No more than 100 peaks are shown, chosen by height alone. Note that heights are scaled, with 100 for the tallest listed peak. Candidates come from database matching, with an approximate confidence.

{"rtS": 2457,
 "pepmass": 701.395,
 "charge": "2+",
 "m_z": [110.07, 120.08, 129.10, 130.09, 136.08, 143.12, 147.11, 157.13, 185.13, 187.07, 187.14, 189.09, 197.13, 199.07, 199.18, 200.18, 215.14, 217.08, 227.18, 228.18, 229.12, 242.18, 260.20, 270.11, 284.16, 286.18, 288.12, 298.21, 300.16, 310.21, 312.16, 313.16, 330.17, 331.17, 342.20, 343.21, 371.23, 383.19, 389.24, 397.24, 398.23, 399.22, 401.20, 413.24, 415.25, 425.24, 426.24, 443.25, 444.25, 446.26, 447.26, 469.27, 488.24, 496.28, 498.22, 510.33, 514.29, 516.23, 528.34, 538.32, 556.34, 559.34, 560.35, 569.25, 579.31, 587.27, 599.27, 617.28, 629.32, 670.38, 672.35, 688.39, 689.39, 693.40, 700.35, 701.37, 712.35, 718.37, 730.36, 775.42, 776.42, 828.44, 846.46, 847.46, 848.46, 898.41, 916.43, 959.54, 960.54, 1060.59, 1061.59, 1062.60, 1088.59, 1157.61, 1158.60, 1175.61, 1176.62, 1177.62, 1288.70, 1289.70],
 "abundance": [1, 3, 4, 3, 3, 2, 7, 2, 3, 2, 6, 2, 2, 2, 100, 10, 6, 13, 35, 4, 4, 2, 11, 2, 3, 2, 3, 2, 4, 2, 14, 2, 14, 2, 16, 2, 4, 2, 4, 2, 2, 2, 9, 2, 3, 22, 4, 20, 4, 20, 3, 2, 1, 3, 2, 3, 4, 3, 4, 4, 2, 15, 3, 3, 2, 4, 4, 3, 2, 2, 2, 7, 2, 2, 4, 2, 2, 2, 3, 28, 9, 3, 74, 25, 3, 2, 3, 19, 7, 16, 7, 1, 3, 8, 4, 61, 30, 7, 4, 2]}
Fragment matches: 147.11 [y1 +K]; 260.20 [y2 +L]; 389.24 [y3 +E]; 446.26 [y4 +G]; 559.34 [y5 +I]; 688.39 [y6 +E]; 775.42 [y7 +S]; 846.46 [y8 +A]; 959.54 [y9 +I]; 1060.59 [y10 +T]; 1175.61 [y11 +D]; 1288.70 [y12 +I]; 227.18 [b2 +LI]; 342.20 [b3 +D]; 443.25 [b4 +T]; 556.34 [b5 +I]; 129.10 [y1-H2O]; 130.09 [y1-NH3]; 242.18 [y2-H2O]; 371.23 [y3-H2O]; 670.38 [y6-H2O]; 828.44 [y8-H2O]; 1157.61 [y11-H2O]; 579.31 [y11-H2O(2+)]; 425.24 [b4-H2O]; 538.32 [b5-H2O]; 199.18 [a2]; 415.25 [a4]; 528.34 [a5]; 157.13 [internal IA-CO]; 185.13 [internal IA]; 187.07 [internal GE]; 187.14 [internal TI-CO]; 189.09 [internal DT-CO]; 197.13 [internal TI-H2O]; 199.07 [internal DT-H2O]; 215.14 [internal TI]; 217.08 [internal DT]; 229.12 [internal ID]; 270.11 [internal ASE-H2O]; 286.18 [internal TIA]; 288.12 [internal ASE]; 300.16 [internal EIG]; 312.16 [internal IDT-H2O]; 330.17 [internal IDT]; 401.20 [internal DTIA]; 413.24 [internal IGEL]; 200.18 [a2 iso1]; 228.18 [b2 iso1]; 313.16 [internal IDT-H2O iso1]; 331.17 [internal IDT iso1]; 343.21 [b3 iso1]; 426.24 [b4-H2O iso1]; 444.25 [b4 iso1]; 447.26 [y4 iso1]; 560.35 [y5 iso1]; 689.39 [y6 iso1]; 776.42 [y7 iso1]; 847.46 [y8 iso1]; 848.46 [y8 iso2]; 960.54 [y9 iso1]; 1061.59 [y10 iso1]; 1062.60 [y10 iso2]; 1158.60 [y11-H2O iso1]; 1176.62 [y11 iso1]; 1177.62 [y11 iso2]; 1289.70 [y12 iso1]
ID: LIDTIASEIGELK
Probability correct: 99%
Monoisotopic mass: 1400.7763 Da
Cleavages seen: 12 of 12
Protein: Ras and Rab interactor 2 (RIN2, Q8WYP3)
Protein positions: 20-32
Order not shown by the fragments: none

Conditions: The sample originates from Homo sapiens. Conditions of this sample: run type: fraction series; strain: MHCC97H; material: cells; health: hepatocellular carcinoma; method: Q Exactive, data-dependent LC-MS/MS; fraction: fraction 9. Ion dissociation was performed by HCD.